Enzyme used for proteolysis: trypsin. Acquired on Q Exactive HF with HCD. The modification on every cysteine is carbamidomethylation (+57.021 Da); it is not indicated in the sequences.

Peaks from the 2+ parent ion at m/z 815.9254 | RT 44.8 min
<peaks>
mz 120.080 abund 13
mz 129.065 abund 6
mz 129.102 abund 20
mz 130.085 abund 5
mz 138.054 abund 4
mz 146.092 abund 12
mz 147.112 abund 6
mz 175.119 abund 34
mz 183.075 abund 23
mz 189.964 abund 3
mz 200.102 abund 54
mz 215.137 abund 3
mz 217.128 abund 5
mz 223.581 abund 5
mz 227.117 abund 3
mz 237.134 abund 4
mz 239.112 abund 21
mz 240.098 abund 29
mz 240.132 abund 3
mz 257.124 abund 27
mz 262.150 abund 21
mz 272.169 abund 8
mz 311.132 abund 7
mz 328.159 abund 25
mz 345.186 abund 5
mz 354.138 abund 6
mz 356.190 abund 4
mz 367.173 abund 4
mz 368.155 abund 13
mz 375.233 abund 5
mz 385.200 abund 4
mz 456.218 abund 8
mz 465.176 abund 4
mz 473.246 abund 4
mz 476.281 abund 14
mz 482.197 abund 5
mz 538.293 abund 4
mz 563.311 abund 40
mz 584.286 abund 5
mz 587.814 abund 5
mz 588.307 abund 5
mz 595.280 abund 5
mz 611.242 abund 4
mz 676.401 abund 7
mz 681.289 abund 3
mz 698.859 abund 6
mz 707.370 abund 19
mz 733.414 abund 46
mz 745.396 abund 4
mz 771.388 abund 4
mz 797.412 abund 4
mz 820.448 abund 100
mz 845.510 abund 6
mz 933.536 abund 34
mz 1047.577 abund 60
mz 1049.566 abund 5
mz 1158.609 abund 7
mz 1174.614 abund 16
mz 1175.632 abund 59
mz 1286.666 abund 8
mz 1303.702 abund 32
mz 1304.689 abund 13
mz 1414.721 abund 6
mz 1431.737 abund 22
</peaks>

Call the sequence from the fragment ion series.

Neutral precursor mass: 1629.836 Da, from m/z 815.9254 at charge 2+.

Beginning at water plus a proton (19.018), read the y ions from the C-terminus:
y1 175.119: +156.101 = R
y2 262.150: +87.031 = S
y3 375.233: +113.083 = L/I
y4 476.281: +101.048 = T
y5 563.311: +87.030 = S
y6 676.401: +113.090 = L/I
y7 733.414: +57.013 = G
y8 820.448: +87.034 = S
y9 933.536: +113.088 = L/I
y10 1047.577: +114.041 = N
y11 1175.632: +128.055 = Q
y12 1303.702: +128.070 = Q
Delta mass, final y ion to intact peptide (MH+): 327.14 = residues left unassigned

From the N-terminus, the b series, with one proton (1.007) as its origin:
b2 200.102: +199.095 = a gap that fits A + Q (order open)
b3 328.159: +128.057 = Q
b4 456.218: +128.059 = Q

So far the sequence reads {199.095}QQQNLSGLSTLSR, with masses in place of the unread parts. Leu and Ile weigh the same, so both are written L.

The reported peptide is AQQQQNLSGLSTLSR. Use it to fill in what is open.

AQ accounts for the 199.095 gap (calc. 199.096).
Peptide mass: 1629.843 Da (calculated).

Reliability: 0.99
Fragment assignments: [(175.119, "y1"), (183.075, "b2-NH3"), (200.102, "b2"), (215.137, "int TL"), (257.124, "int QQ"), (262.150, "y2"), (311.132, "b3-NH3"), (328.159, "b3"), (356.190, "int QNL"), (375.233, "y3"), (456.218, "b4"), (476.281, "y4"), (563.311, "y5"), (676.401, "y6"), (681.289, "b6-NH3"), (707.370, "y13-H2O^2"), (733.414, "y7"), (820.448, "y8"), (933.536, "y9"), (1047.577, "y10"), (1158.609, "y11-NH3"), (1175.632, "y11"), (1286.666, "y12-NH3"), (1303.702, "y12"), (1414.721, "y13-NH3"), (1431.737, "y13")]